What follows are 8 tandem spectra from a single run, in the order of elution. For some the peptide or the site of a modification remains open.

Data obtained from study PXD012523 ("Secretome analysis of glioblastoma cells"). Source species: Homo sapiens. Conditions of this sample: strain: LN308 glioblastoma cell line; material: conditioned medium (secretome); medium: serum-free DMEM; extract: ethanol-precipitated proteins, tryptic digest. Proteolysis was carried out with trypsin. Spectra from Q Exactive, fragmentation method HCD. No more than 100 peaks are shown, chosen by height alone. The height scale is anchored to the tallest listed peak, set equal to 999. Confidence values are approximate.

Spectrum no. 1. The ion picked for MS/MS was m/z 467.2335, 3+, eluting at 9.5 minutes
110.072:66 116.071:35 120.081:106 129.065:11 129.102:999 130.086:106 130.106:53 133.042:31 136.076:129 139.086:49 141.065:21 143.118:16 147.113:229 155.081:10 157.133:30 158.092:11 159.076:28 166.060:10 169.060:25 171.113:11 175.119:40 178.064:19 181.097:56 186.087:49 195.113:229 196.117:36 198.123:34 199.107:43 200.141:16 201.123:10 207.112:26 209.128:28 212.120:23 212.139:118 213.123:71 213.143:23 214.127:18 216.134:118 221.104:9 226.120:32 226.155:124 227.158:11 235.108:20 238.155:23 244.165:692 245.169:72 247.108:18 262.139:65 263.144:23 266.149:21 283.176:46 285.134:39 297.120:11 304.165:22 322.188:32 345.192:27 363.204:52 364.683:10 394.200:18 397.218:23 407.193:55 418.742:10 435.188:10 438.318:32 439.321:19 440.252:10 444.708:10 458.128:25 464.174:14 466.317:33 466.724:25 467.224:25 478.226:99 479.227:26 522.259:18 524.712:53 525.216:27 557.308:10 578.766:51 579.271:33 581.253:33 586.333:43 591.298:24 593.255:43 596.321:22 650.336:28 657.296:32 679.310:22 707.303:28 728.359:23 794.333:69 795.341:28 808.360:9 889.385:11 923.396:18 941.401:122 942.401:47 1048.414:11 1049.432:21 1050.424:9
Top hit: SKFSNN[+0.9840]AKYDPK (0.60); SKFSN[+0.9840]NAKYDPK (0.35)
Localization is not certain.
From protein: Autotaxin (ENPP2, Q13822)
Ion assignments, taking the likeliest candidate: 120.081 imm. F, 129.102 y1-18, 130.086 y1-17, 130.106 y1-18 iso1, 136.076 imm. Y, 147.113 y1, 198.123 b2-18, 199.107 b2-17, 216.134 b2, 226.155 y2-18, 227.158 y2-18 iso1, 244.165 y2, 245.169 y2 iso1, 345.192 b3-18, 363.204 b3, 407.193 internal KYD, 464.174 internal FSNN[+0.9840], 478.226 internal N[+0.9840]AKY, 479.227 internal N[+0.9840]AKY iso1, 522.259 y4, 578.766 b10^2, 579.271 b10^2 iso1, 679.310 b6

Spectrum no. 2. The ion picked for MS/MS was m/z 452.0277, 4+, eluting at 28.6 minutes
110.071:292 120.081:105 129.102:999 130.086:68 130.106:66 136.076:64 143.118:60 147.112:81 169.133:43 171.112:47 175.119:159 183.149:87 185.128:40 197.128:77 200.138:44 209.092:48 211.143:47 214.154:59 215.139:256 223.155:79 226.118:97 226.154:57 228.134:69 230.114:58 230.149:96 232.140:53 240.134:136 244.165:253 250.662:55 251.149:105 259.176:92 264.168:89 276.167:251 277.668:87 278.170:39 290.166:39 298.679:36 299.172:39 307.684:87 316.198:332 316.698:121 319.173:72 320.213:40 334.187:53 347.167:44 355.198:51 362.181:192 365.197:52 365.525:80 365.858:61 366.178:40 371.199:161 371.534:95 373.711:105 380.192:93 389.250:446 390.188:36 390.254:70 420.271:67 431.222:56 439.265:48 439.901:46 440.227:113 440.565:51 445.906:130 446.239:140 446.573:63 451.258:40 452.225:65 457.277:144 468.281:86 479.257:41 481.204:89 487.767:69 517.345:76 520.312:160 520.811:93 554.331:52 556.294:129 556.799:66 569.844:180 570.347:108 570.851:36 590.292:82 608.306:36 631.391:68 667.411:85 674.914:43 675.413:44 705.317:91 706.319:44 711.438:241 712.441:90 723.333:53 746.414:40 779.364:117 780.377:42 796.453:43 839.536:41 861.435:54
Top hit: [+57.0215]-ATKVPLVAEKPLKEPK (0.60); other (0.40)
Ion assignments: 129.102 y1-18, 130.086 y1-17, 130.106 y1-18 iso1, 147.112 y1, 226.154 y2-18, 230.114 b2, 244.165 y2, 277.668 b5^2, 278.170 b5^2 iso1, 355.198 y3-18, 420.271 y7^2, 439.265 b4-18, 457.277 b4, 520.312 y9^2, 520.811 y9^2 iso1, 554.331 b5, 569.844 y10^2, 570.347 y10^2 iso1, 570.851 y10^2 iso2, 667.411 b6, 674.914 y12^2, 675.413 y12^2 iso1, 711.438 y6, 712.441 y6 iso1, 839.536 y7

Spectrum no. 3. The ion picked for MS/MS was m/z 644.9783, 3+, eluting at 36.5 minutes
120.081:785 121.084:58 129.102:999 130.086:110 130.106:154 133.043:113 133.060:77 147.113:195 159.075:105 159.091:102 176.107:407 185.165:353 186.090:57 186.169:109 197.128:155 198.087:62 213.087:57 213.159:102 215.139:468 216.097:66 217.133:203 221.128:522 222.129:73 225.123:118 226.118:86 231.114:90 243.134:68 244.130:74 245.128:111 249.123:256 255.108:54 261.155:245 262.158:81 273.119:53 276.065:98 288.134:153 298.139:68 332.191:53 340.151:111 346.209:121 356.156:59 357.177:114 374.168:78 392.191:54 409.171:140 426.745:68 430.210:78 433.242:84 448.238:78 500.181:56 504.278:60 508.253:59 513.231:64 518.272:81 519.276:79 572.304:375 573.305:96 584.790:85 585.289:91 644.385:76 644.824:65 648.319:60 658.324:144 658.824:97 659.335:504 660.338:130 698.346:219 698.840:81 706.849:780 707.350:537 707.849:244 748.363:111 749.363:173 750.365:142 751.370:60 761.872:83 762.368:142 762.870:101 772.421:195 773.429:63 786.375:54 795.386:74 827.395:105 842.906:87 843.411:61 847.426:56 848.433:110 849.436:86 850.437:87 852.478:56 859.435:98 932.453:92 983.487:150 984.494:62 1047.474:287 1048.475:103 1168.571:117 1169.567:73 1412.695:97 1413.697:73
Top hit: FTGSQPFGQGVEH[+57.0215]ATANK (0.75); other (0.25)
Ion assignments: 120.081 imm. F, 121.084 imm. F iso1, 129.102 y1-18, 130.086 y1-17, 130.106 y1-18 iso1, 147.113 y1, 221.128 a2, 222.129 a2 iso1, 231.114 b2-18, 244.130 y2-17, 249.123 b2, 255.108 internal GSQ-18, 261.155 y2, 262.158 y2 iso1, 273.119 internal GSQ, 288.134 b3-18, 332.191 y3, 374.168 internal TGSQ, 430.210 internal QPFG, 433.242 y4, 504.278 y5, 584.790 y11^2, 585.289 y11^2 iso1, 658.324 y12^2, 658.824 y12^2 iso1, 706.849 y13^2, 707.350 y13^2 iso1, 707.849 y13^2 iso2, 761.872 y14-18^2, 762.368 y14-17^2, 762.870 y14-17^2 iso1, 827.395 y7, 842.906 y16^2, 843.411 y16^2 iso1, 983.487 y9, 984.494 y9 iso1, 1168.571 y11, 1169.567 y11 iso1, 1412.695 y13, 1413.697 y13 iso1

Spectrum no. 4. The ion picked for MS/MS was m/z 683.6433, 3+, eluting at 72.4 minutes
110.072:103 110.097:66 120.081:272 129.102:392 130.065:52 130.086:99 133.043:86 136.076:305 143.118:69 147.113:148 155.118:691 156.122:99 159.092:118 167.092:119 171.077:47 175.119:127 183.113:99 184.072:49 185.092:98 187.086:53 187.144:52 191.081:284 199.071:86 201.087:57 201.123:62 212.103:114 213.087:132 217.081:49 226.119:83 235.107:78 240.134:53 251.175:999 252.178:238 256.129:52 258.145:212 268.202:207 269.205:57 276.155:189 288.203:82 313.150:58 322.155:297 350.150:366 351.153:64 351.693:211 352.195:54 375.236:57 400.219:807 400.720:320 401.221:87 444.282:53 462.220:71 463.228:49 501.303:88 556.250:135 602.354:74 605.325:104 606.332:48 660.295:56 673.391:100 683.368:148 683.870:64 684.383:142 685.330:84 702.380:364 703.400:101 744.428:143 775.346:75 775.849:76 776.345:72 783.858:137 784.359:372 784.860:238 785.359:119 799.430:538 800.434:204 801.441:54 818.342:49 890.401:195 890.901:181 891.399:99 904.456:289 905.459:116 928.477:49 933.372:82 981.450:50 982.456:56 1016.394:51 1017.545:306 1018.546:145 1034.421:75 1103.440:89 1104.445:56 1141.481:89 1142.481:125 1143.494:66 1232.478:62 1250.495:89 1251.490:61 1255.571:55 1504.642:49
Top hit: DFVH[+57.0215]FDDTSEPPTETVR (0.70); other (0.30)
Ion assignments: 110.072 imm. H, 120.081 imm. F, 175.119 y1, 235.107 a2, 351.693 y6^2, 352.195 y6^2 iso1, 375.236 y3, 400.219 y7^2, 400.720 y7^2 iso1, 401.221 y7^2 iso2, 556.250 b4, 605.325 y5, 606.332 y5 iso1, 702.380 y6, 799.430 y7, 800.434 y7 iso1, 801.441 y7 iso2, 818.342 b6, 928.477 y8, 933.372 b7, 1034.421 b8, 1103.440 b9-18, 1104.445 b9-18 iso1, 1232.478 b10-18, 1250.495 b10, 1251.490 b10 iso1

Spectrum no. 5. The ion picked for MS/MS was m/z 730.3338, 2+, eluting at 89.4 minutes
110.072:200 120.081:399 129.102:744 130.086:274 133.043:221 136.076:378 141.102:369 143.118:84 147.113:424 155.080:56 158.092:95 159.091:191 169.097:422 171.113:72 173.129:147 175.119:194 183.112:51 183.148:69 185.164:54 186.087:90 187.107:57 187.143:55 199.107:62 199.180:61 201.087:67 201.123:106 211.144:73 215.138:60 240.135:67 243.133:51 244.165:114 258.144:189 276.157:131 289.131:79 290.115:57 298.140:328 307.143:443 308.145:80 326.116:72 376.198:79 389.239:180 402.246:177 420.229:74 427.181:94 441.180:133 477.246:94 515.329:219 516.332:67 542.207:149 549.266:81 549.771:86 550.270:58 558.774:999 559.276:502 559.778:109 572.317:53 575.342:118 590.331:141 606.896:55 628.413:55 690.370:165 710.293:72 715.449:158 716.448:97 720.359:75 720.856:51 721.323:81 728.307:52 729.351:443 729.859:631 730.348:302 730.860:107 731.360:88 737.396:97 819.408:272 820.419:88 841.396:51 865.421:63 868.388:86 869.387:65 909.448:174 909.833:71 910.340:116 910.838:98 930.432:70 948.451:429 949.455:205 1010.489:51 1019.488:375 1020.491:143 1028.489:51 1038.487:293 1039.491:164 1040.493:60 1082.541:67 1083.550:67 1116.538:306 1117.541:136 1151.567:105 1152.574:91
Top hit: C[+39.9949]SLPAEEDSVLEK (0.70); other (0.30)
Ion assignments: 129.102 y1-18, 130.086 y1-17, 147.113 y1, 258.144 y2-18, 276.157 y2, 298.140 internal PAE, 326.116 b3-18, 389.239 y3, 427.181 internal PAEE, 441.180 b4, 542.207 internal PAEED, 549.771 y10-18^2, 550.270 y10-18^2 iso1, 558.774 y10^2, 559.276 y10^2 iso1, 559.778 y10^2 iso2, 575.342 y5, 690.370 y6, 721.323 precursor-18^2, 819.408 y7, 930.432 y8-18, 948.451 y8, 949.455 y8 iso1, 1019.488 y9, 1020.491 y9 iso1, 1116.538 y10, 1117.541 y10 iso1

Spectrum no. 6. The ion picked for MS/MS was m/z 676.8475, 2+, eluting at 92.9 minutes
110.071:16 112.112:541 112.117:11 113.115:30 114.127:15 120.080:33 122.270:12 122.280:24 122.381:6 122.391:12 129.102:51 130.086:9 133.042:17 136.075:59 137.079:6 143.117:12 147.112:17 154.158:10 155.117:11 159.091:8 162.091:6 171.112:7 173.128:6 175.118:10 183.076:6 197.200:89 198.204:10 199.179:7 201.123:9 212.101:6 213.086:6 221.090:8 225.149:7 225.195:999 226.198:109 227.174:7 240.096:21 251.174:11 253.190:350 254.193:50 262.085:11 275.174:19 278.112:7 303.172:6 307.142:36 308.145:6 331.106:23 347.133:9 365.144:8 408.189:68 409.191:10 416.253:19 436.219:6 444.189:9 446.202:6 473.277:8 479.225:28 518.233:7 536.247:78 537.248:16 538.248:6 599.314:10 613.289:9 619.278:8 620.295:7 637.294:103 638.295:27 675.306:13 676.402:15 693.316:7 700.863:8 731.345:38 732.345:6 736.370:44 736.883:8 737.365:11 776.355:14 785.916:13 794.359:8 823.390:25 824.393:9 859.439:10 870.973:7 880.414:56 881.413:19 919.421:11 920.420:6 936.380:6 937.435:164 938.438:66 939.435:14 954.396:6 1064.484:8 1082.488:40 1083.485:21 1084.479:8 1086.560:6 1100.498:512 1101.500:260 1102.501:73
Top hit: [+26.0157]-IIYGGSVTGATC[+57.0215]K (0.70); other (0.30)
Ion assignments: 112.112 a1, 113.115 a1 iso1, 129.102 y1-18, 130.086 y1-17, 133.042 imm. C(cam), 136.075 imm. Y, 137.079 imm. Y iso1, 147.112 y1, 173.128 internal VT-28, 201.123 internal VT, 221.090 internal YG, 225.195 a2, 226.198 a2 iso1, 253.190 b2, 254.193 b2 iso1, 262.085 internal TC[+57.0215], 278.112 internal YGG, 307.142 y2, 308.145 y2 iso1, 365.144 internal YGGS, 408.189 y3, 409.191 y3 iso1, 416.253 b3, 473.277 b4, 479.225 y4, 518.233 y5-18, 536.247 y5, 537.248 y5 iso1, 538.248 y5 iso2, 599.314 b6-18, 619.278 y6-18, 637.294 y6, 638.295 y6 iso1, 823.390 y8, 824.393 y8 iso1, 880.414 y9, 881.413 y9 iso1, 919.421 y10-18, 920.420 y10-18 iso1, 937.435 y10, 938.438 y10 iso1, 939.435 y10 iso2, 1082.488 y11-18, 1083.485 y11-18 iso1, 1100.498 y11, 1101.500 y11 iso1, 1102.501 y11 iso2

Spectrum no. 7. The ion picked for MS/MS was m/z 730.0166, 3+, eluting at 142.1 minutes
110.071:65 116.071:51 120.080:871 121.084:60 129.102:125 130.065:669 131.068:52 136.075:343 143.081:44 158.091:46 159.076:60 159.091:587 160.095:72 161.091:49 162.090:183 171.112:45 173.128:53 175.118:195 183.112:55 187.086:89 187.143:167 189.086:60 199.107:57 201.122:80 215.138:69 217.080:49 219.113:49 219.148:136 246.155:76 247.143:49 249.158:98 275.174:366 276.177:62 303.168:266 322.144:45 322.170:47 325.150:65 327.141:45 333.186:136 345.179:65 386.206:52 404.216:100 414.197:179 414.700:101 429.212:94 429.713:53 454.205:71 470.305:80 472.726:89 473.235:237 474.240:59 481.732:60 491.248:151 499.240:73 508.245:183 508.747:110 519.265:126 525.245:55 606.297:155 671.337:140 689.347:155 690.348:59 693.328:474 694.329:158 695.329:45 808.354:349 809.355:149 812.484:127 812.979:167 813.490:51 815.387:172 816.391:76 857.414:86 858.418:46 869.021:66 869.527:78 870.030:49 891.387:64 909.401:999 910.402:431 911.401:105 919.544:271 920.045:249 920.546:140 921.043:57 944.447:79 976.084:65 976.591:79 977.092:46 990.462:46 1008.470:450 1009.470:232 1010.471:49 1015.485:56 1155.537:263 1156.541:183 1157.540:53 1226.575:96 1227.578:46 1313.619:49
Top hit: [+26.0157]-IYTSPTWSAFVTDSSWSAR (0.80); other (0.20)
Ion assignments: 120.080 imm. F, 121.084 imm. F iso1, 136.075 imm. Y, 158.091 y1-17, 159.076 internal SA, 159.091 imm. W, 160.095 imm. W iso1, 161.091 internal TS-28, 171.112 internal PT-28, 173.128 internal VT-28, 175.118 y1, 183.112 internal VT-18, 189.086 internal TS, 199.107 internal PT, 201.122 internal VT, 217.080 internal TD, 219.113 internal AF, 219.148 internal FV-28, 246.155 y2, 247.143 internal FV, 275.174 a2, 276.177 a2 iso1, 303.168 b2, 333.186 y3, 386.206 b3-18, 404.216 b3, 473.235 b4-18, 474.240 b4-18 iso1, 491.248 b4, 519.265 y4, 606.297 y5, 671.337 b6-18, 689.347 b6, 690.348 b6 iso1, 693.328 y6, 694.329 y6 iso1, 695.329 y6 iso2, 808.354 y7, 809.355 y7 iso1, 857.414 b7-18, 858.418 b7-18 iso1, 891.387 y8-18, 909.401 y8, 910.402 y8 iso1, 911.401 y8 iso2, 944.447 b8-18, 990.462 y9-18, 1008.470 y9, 1009.470 y9 iso1, 1010.471 y9 iso2, 1015.485 b9-18, 1155.537 y10, 1156.541 y10 iso1, 1157.540 y10 iso2, 1226.575 y11, 1227.578 y11 iso1

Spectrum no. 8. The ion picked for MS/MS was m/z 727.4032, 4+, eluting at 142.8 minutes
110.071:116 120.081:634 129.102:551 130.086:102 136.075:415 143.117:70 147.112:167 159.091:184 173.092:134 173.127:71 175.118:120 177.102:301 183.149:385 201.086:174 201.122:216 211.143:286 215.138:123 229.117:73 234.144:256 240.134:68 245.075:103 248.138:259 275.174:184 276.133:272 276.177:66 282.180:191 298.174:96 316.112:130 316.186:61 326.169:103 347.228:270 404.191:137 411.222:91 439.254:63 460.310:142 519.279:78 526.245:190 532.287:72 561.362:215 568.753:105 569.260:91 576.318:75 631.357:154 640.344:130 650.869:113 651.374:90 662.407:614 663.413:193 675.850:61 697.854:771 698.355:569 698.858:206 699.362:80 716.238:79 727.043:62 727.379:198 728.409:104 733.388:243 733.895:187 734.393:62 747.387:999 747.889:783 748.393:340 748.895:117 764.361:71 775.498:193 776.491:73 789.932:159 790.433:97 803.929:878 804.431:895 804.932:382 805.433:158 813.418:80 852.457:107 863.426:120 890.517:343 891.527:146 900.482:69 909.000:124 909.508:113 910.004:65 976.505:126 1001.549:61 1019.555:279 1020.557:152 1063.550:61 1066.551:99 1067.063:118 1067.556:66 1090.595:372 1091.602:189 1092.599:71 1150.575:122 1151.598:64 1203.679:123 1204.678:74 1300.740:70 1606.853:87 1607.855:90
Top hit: [+57.0215]-FAQKVPTAHLEDVLPLAEDITTILSK (0.60); other (0.40)
Ion assignments: 110.071 imm. H, 120.081 imm. F, 129.102 y1-18, 130.086 y1-17, 147.112 y1, 173.092 internal TA, 173.127 internal LS-28, 177.102 a1, 183.149 internal LP-28, 201.086 internal AE, 201.122 internal LS, 211.143 internal LP, 215.138 internal IT, 229.117 internal DI, 234.144 y2, 245.075 internal ED, 248.138 a2, 276.133 b2, 282.180 internal PLA, 298.174 internal VPT, 316.112 internal AED, 316.186 internal ITT, 347.228 y3, 404.191 b3, 411.222 internal PLAE, 460.310 y4, 519.279 b9^2, 526.245 internal PLAED, 532.287 b4, 561.362 y5, 631.357 b5, 640.344 b11^2, 650.869 y12^2, 651.374 y12^2 iso1, 662.407 y6, 663.413 y6 iso1, 697.854 b12^2, 698.355 b12^2 iso1, 698.858 b12^2 iso2, 699.362 b12^2 iso3, 747.387 b13^2, 747.889 b13^2 iso1, 748.393 b13^2 iso2, 748.895 b13^2 iso3, 803.929 b14^2, 804.431 b14^2 iso1, 804.932 b14^2 iso2, 805.433 b14^2 iso3, 852.457 b15^2, 890.517 y8, 891.527 y8 iso1, 909.000 b16^2, 909.508 b16^2 iso1, 910.004 b16^2 iso2, 1001.549 y9-18, 1019.555 y9, 1020.557 y9 iso1, 1066.551 b19^2, 1090.595 y10, 1091.602 y10 iso1, 1092.599 y10 iso2, 1203.679 y11, 1204.678 y11 iso1, 1300.740 y12, 1606.853 b14, 1607.855 b14 iso1